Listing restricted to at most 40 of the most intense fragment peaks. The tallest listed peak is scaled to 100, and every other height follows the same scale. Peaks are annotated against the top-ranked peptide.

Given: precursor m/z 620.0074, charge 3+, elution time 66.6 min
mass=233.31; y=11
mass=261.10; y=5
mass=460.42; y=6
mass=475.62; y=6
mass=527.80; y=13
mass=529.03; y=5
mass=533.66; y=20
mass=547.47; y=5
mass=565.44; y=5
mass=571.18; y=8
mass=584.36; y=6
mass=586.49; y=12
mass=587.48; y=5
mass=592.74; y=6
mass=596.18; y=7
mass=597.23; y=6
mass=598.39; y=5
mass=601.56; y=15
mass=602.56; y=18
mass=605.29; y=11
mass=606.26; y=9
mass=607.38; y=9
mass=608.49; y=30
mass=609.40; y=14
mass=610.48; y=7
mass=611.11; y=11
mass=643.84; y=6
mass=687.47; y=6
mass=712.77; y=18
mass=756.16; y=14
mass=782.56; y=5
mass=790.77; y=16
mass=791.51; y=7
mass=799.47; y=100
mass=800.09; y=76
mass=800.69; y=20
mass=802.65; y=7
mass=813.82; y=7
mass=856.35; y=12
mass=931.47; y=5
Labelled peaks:
y4: 460.42
y6: 687.47
y7: 802.65
y8: 931.47
y12(2+): 712.77
y13(2+): 756.16
y14(3+): 533.66
y15(3+): 571.18
b2: 261.10
b10(2+): 586.49
a2: 233.31
y14-H2O(2+) or y14-NH3(2+): 790.77
b7 or y14(2+): 799.47
b15(2+) or y15(2+): 856.35
Sequence: FLSSHLNKEDNILISK, confident, 99%
PTMs: none | Calculated mass: 1856.9996 Da | Precursor error: +0.4 ppm | Matched intensity: 44% | Protein's organism: Saccharomyces cerevisiae | Neutral mass: 1857.000 Da | Order not fixed by the main ion series: H5-K8, N11-I12, L13-K16

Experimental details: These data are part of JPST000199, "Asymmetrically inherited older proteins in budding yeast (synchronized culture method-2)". Sample species: Saccharomyces cerevisiae. The sample: run type: fraction series; material: mother cells; time: one synchronized cell cycle from virgin G1 cells; fraction: 14. The digestion used trypsin. Which instrument? LTQ Orbitrap. Expect fragment mass errors of up to 0.5 m/z.